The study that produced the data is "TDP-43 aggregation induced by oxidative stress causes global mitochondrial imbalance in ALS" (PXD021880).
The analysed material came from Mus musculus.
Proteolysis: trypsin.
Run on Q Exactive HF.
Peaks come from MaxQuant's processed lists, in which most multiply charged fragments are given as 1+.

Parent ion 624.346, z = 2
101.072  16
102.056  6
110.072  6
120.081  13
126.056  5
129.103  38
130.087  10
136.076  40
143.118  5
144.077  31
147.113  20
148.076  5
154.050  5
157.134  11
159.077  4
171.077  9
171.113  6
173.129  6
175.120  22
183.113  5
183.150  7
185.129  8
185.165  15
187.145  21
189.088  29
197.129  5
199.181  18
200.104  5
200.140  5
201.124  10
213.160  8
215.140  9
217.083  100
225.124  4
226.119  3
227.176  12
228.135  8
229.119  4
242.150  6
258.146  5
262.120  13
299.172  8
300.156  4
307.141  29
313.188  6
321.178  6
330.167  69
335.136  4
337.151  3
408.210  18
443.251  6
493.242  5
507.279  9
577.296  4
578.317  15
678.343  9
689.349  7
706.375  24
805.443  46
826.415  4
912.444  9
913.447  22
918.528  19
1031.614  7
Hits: {"SELIVQAVSSSK": "99%"}
Monoisotopic mass: 1246.6769 Da
Bond coverage: 9 of 11
Neutral mass: 1246.677 Da
Termini: one end was not made by the enzyme
Residues whose order the peaks leave open: S1-E2
Annotated peaks:
y1+: 147.113
y3+: 321.178
y4+: 408.210
y5+: 507.279
y6+: 578.317
y7+: 706.375
y8+: 805.443
y9+: 918.528
y10+: 1031.614
b2+: 217.083
b3+: 330.167
b4+: 443.251
y1-H2O+: 129.103
y1-NH3+: 130.087
y7-NH3+: 689.349
a2+: 189.088
internal AV-CO: 143.118
internal AV: 171.113
internal IV-CO: 185.165
internal LI-CO: 199.181
internal QA: 200.104
internal VQ-CO: 200.140
internal IV: 213.160
internal LI: 227.176
internal VQ: 228.135
internal AVS: 258.146
internal VQA: 299.172
Q immonium: 101.072
E immonium: 102.056